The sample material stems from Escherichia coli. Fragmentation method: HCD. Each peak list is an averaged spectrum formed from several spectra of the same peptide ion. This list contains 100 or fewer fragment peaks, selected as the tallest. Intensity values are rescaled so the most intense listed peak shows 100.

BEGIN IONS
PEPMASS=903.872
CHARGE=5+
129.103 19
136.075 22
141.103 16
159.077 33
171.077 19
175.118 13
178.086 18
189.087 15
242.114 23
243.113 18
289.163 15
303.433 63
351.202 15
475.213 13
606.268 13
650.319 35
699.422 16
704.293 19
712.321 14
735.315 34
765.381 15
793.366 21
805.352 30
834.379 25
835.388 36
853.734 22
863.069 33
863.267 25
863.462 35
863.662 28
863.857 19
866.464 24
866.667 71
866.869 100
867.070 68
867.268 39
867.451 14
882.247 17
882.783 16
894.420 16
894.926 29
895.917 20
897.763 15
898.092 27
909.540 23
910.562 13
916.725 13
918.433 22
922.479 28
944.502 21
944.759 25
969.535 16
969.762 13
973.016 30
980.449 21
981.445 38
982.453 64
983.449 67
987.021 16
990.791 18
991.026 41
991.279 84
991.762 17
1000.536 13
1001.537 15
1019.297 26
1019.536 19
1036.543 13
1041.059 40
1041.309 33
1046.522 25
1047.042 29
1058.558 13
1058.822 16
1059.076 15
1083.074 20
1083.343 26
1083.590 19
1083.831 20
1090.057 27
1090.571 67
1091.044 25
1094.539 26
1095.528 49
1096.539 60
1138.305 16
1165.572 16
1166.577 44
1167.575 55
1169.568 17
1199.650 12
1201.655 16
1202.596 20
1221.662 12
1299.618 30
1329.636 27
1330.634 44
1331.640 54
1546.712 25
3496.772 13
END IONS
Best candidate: DAPASISVITQEDLQRKPVQNLEDVLKEVPGVQLTNEGDNR
Conf.: 60%
Alternatives: anything else (40%)
Peak labels: a2 = 159.08, y1 = 175.12, y2 = 289.16, y12²⁺ = 650.32, y6 = 704.29, y7 = 805.35, y39⁵⁺ = 866.67, y39⁵⁺ 13C = 866.87, y39⁵⁺ 13C2 = 867.07, y39⁵⁺ 13C3 = 867.27, y8 = 918.43, y9 = 1046.52, b11 = 1083.59, y11 = 1202.60, y12 = 1299.62